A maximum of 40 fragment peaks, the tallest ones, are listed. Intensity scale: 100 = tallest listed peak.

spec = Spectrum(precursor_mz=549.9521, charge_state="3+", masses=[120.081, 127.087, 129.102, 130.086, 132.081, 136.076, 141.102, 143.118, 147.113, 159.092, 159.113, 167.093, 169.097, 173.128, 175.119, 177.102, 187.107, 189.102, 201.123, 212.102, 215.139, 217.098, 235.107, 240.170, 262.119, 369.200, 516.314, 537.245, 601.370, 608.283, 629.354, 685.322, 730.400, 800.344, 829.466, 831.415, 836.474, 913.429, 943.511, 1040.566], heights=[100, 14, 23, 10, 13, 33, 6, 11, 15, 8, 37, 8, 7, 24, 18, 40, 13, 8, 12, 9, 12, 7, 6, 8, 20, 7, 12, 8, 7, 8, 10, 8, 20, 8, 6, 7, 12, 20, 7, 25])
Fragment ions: 120.081 (F immonium), 141.102 (int. AP-CO), 169.097 (int. AP), 173.128 (int. VT-CO), 175.119 (y1), 177.102 (a1), 201.123 (int. VT), 212.102 (int. PN), 262.119 (b2), 369.200 (y3), 537.245 (b4), 608.283 (b5), 629.354 (y5), 730.400 (y6), 829.466 (y7), 943.511 (y8), 1040.566 (y9)
Candidate sequences: {"[+57.0215]-FGFQAPNVTFLHGR": "70%"}
Neutral mass: 1646.834 Da

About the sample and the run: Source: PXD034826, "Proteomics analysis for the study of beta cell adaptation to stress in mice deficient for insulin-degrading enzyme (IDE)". Sample species: Mus musculus. Recorded for this sample: strain: NOD; material: pancreatic islets. Proteolysis was carried out with trypsin. Mass spectrometer: timsTOF. Fragment peaks have been charge-reduced to 1+ wherever their charge could be determined.